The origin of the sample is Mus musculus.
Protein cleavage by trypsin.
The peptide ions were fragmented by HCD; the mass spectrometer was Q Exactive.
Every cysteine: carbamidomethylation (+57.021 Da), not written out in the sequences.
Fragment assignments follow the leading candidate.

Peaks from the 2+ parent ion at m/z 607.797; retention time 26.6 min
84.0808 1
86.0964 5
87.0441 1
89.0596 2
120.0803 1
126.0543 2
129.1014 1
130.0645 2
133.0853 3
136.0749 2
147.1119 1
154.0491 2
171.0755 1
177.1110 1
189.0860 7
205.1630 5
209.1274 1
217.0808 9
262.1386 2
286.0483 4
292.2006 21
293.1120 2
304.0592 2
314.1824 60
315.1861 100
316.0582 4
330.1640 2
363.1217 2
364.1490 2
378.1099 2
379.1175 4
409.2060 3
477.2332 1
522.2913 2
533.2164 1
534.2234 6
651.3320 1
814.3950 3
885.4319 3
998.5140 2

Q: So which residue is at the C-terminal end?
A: Lysine, K.

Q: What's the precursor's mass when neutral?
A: 1213.579 Da, i.e. (m/z − 1.00728) × 2.

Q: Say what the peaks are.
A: y1 = 147.1119, y2 = 262.1386, y3 = 409.2060, y4 = 522.2913, y5 = 651.3320, y6 = 814.3950, y7 = 885.4319, y8 = 998.5140, b2 = 217.0808, b3 = 330.1640, y1-H2O = 129.1014, a2 = 189.0860, K-NH3 immonium = 84.0808, L/I immonium = 86.0964, F immonium = 120.0803, Y immonium = 136.0749

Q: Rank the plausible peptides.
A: SELAYEIFDK (99%)

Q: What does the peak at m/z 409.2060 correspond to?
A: Ion y3 is the peak at m/z 409.2060: the last 3 residues (FDK), charge 1+.

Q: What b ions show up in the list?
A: b2 and b3.

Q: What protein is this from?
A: Myomesin 2 (Myom2, Q14BI5), residues 1020 to 1029.

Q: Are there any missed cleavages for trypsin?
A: None.